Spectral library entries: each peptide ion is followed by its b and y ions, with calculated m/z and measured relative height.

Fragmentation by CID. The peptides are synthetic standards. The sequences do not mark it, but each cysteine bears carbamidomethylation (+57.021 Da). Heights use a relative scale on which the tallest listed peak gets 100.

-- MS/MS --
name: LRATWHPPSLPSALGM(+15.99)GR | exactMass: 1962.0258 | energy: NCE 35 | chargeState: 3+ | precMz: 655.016
232.140 : 1 (y2)
270.192 : 1 (b2)
275.144 : 1 (y5^2)
341.230 : 1 (b3)
354.179 : 1 (y7^2)
379.176 : 1 (y3)
383.211 : 9 (b6^2)
402.705 : 7 (y8^2)
431.738 : 5 (b7^2)
436.197 : 3 (y4)
442.277 : 1 (b4)
459.247 : 1 (y9^2)
523.780 : 8 (b9^2)
549.281 : 3 (y5)
551.290 : 4 (y11^2)
580.322 : 14 (b10^2)
599.816 : 100 (y12^2)
620.318 : 3 (y6)
628.357 : 7 (b5)
668.346 : 1 (y13^2)
672.365 : 1 (b12^2)
707.350 : 3 (y7)
707.883 : 3 (b13^2)
761.385 : 1 (y14^2)
764.425 : 2 (b14^2)
765.415 : 94 (b6)
792.936 : 2 (b15^2)
804.403 : 29 (y8)
811.909 : 1 (y15^2)
847.428 : 1 (y16^2)
862.468 : 1 (b7)
866.454 : 1 (b16^2)
894.964 : 1 (b17^2)
917.487 : 3 (y9)
925.478 : 1 (y17^2)
959.521 : 1 (b8)
1004.519 : 2 (y10)
1046.553 : 1 (b9)
1101.572 : 8 (y11)
1159.637 : 3 (b10)
1198.625 : 3 (y12)
1414.759 : 1 (b13)

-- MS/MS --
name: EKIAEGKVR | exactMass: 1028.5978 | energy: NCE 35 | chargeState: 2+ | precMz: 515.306
175.119 : 16 (y1)
258.145 : 14 (b2)
330.195 : 3 (y6^2)
371.229 : 30 (b3)
378.716 : 4 (b7^2)
402.282 : 16 (y3)
442.266 : 32 (b4)
450.785 : 26 (y8^2)
459.304 : 70 (y4)
571.309 : 16 (b5)
588.346 : 22 (y5)
659.383 : 100 (y6)
756.425 : 6 (b7)
772.468 : 79 (y7)
855.493 : 7 (b8)
900.562 : 5 (y8)

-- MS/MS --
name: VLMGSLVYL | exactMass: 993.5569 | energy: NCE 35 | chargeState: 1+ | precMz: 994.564
295.165 : 1 (y2)
344.200 : 2 (b3)
394.234 : 1 (y3)
488.254 : 10 (b5)
507.318 : 1 (y4)
594.350 : 1 (y5)
601.338 : 34 (b6)
651.371 : 6 (y6)
700.406 : 100 (b7)
782.412 : 19 (y7)
863.470 : 85 (b8)

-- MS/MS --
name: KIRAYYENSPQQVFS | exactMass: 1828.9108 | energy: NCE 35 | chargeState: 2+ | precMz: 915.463
352.187 : 1 (y3)
398.287 : 3 (b3)
469.325 : 2 (b4)
480.245 : 1 (y4)
563.288 : 1 (b9^2)
608.304 : 1 (y5)
611.814 : 1 (b10^2)
632.388 : 8 (b5)
675.844 : 6 (b11^2)
705.357 : 12 (y6)
739.873 : 32 (b12^2)
789.407 : 95 (b13^2)
792.389 : 8 (y7)
794.873 : 1 (y13^2)
795.451 : 12 (b6)
851.415 : 4 (y14^2)
862.941 : 100 (b14^2)
906.432 : 7 (y8)
924.494 : 11 (b7)
1035.474 : 2 (y9)
1038.537 : 14 (b8)
1125.569 : 19 (b9)
1198.537 : 3 (y10)
1222.621 : 1 (b10)
1350.680 : 10 (b11)
1361.601 : 1 (y11)
1432.638 : 1 (y12)
1478.739 : 3 (b12)
1577.807 : 1 (b13)
1588.739 : 2 (y13)
1701.823 : 1 (y14)

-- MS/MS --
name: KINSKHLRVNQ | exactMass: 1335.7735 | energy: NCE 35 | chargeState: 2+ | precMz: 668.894
261.119 : 3 (y2)
315.190 : 1 (y5^2)
356.229 : 3 (b3)
360.188 : 1 (y3)
383.720 : 1 (y6^2)
443.261 : 7 (b4)
447.767 : 3 (y7^2)
489.304 : 8 (b8^2)
491.283 : 3 (y8^2)
516.289 : 28 (y4)
538.838 : 12 (b9^2)
548.305 : 44 (y9^2)
571.356 : 50 (b5)
595.859 : 90 (b10^2)
604.847 : 75 (y10^2)
629.373 : 37 (y5)
708.415 : 3 (b6)
766.432 : 100 (y6)
821.499 : 11 (b7)
894.527 : 10 (y7)
977.600 : 9 (b8)
981.559 : 10 (y8)
1076.669 : 6 (b9)
1095.602 : 19 (y9)
1190.712 : 3 (b10)
1208.686 : 1 (y10)

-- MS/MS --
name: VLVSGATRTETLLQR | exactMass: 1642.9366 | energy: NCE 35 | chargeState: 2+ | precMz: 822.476
303.178 : 8 (y2)
312.228 : 3 (b3)
399.260 : 12 (b4)
416.262 : 12 (y3)
443.261 : 2 (b9^2)
456.282 : 3 (b5)
508.796 : 7 (y8^2)
527.319 : 5 (b6)
529.346 : 14 (y4)
558.306 : 7 (b11^2)
559.320 : 15 (y9^2)
594.838 : 4 (y10^2)
623.349 : 24 (y11^2)
628.366 : 6 (b7)
630.393 : 100 (y5)
666.865 : 16 (y12^2)
671.390 : 5 (b13^2)
716.399 : 18 (y13^2)
735.420 : 11 (b14^2)
759.436 : 33 (y6)
772.941 : 25 (y14^2)
784.468 : 32 (b8)
860.484 : 48 (y7)
885.515 : 12 (b9)
1014.558 : 83 (b10)
1016.585 : 22 (y8)
1115.605 : 25 (b11)
1117.632 : 3 (y9)
1188.670 : 2 (y10)
1228.690 : 60 (b12)
1245.691 : 7 (y11)
1332.723 : 2 (y12)
1341.774 : 44 (b13)
1431.791 : 2 (y13)
1469.832 : 62 (b14)

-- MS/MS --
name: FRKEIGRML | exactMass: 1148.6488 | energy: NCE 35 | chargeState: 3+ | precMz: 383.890
132.102 : 5 (y1)
210.125 : 1 (y3^2)
216.640 : 5 (b3^2)
238.636 : 1 (y4^2)
263.142 : 9 (y2)
281.161 : 40 (b4^2)
295.178 : 12 (y5^2)
304.177 : 10 (b2)
337.703 : 31 (b5^2)
366.214 : 38 (b6^2)
419.243 : 5 (y3)
423.747 : 4 (y7^2)
432.272 : 30 (b3)
444.264 : 10 (b7^2)
476.265 : 100 (y4)
501.797 : 15 (y8^2)
509.784 : 22 (b8^2)
561.314 : 16 (b4)
589.349 : 30 (y5)
718.392 : 3 (y6)
731.420 : 1 (b6)
846.487 : 1 (y7)

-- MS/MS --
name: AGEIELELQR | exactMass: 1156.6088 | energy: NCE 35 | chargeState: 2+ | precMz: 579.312
175.119 : 6 (y1)
258.108 : 26 (b3)
303.178 : 28 (y2)
371.193 : 24 (b4)
394.219 : 1 (y6^2)
416.262 : 49 (y3)
450.761 : 7 (y7^2)
500.235 : 36 (b5)
515.282 : 13 (y8^2)
543.793 : 4 (y9^2)
545.304 : 69 (y4)
613.319 : 30 (b6)
658.388 : 78 (y5)
742.362 : 29 (b7)
787.431 : 100 (y6)
855.446 : 27 (b8)
900.515 : 32 (y7)
983.504 : 20 (b9)
1029.557 : 1 (y8)
1086.579 : 1 (y9)

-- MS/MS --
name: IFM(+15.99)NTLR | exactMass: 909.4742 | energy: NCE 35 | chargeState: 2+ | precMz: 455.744
175.119 : 4 (y1)
261.160 : 26 (b2)
288.203 : 5 (y2)
325.668 : 5 (y5^2)
389.251 : 4 (y3)
399.202 : 44 (y6^2)
408.195 : 11 (b3)
503.294 : 29 (y4)
522.238 : 2 (b4)
623.286 : 2 (b5)
650.329 : 100 (y5)
736.370 : 2 (b6)
797.397 : 20 (y6)

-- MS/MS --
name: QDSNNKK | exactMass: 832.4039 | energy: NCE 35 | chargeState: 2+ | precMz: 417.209
147.113 : 22 (y1)
244.093 : 17 (b2)
252.150 : 4 (y4^2)
275.208 : 5 (y2)
295.666 : 10 (y5^2)
331.125 : 14 (b3)
344.156 : 11 (b6^2)
389.251 : 100 (y3)
445.168 : 2 (b4)
503.294 : 26 (y4)
559.211 : 10 (b5)
590.326 : 10 (y5)
687.306 : 33 (b6)
705.353 : 30 (y6)

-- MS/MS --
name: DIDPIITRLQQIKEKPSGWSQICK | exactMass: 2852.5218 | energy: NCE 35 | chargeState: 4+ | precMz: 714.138
229.118 : 3 (b2)
274.647 : 1 (y4^2)
307.143 : 1 (y2)
318.163 : 1 (y5^2)
344.145 : 4 (b3)
411.202 : 1 (y6^2)
420.228 : 1 (y3)
440.552 : 1 (y11^3)
441.198 : 1 (b4)
483.229 : 1 (y8^2)
483.250 : 1 (y12^3)
512.303 : 1 (b13^3)
519.303 : 1 (b9^2)
520.945 : 1 (y13^3)
531.755 : 2 (y9^2)
548.286 : 1 (y4)
554.282 : 1 (b5)
555.317 : 1 (b14^3)
563.631 : 1 (y14^3)
583.332 : 1 (b10^2)
595.803 : 2 (y10^2)
598.016 : 1 (b15^3)
606.317 : 1 (y15^3)
630.367 : 2 (b16^3)
635.318 : 2 (y5)
647.362 : 1 (b11^2)
659.377 : 1 (b17^3)
660.324 : 1 (y11^2)
667.366 : 1 (b6)
678.385 : 1 (b18^3)
696.046 : 4 (y17^3)
703.904 : 1 (b12^2)
724.372 : 2 (y12^2)
729.728 : 5 (y18^3)
740.411 : 1 (b19^3)
767.423 : 18 (y19^3)
767.951 : 10 (b13^2)
768.414 : 10 (b7)
780.914 : 3 (y13^2)
805.118 : 12 (y20^3)
812.108 : 1 (b21^3)
821.397 : 1 (y6)
832.473 : 3 (b14^2)
849.802 : 1 (b22^3)
875.811 : 100 (y22^3)
878.419 : 2 (y7)
896.520 : 1 (b15^2)
908.972 : 2 (y15^2)
913.506 : 1 (y23^3)
924.515 : 1 (b8)
945.046 : 1 (b16^2)
965.451 : 1 (y8)
965.514 : 1 (y16^2)
988.562 : 1 (b17^2)
1037.599 : 1 (b9)
1043.565 : 1 (y17^2)
1062.504 : 6 (y9)
1110.113 : 1 (b19^2)
1150.631 : 1 (y19^2)
1153.629 : 1 (b20^2)
1165.658 : 1 (b10)
1190.599 : 1 (y10)
1207.173 : 1 (y20^2)
1293.716 : 1 (b11)
1319.641 : 1 (y11)
1369.755 : 1 (y23^2)
1406.800 : 1 (b12)
1447.736 : 1 (y12)
1560.820 : 1 (y13)